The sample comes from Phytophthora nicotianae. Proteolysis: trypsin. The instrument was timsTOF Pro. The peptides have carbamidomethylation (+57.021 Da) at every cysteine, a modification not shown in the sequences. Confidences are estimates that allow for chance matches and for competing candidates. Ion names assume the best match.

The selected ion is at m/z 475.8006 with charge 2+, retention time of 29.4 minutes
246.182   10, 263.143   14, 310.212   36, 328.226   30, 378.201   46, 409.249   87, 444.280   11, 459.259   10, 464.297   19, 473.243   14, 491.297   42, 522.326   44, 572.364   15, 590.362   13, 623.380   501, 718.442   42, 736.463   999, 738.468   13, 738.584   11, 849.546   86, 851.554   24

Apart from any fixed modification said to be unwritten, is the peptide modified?
No modifications to list.

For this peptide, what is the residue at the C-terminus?
K = lysine.

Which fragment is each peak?
  246.182 y2
  409.249 y3
  522.326 y4
  623.380 y5
  736.463 y6
  849.546 y7
  328.226 b3
  718.442 y6-H2O
  310.212 b3-H2O
  378.201 TLY internal

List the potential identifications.
TLITLYVK
Reliability: 0.99

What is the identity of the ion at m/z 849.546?
Peak at m/z 849.546, assigned y7: the last 7 residues (LITLYVK), charge 1+.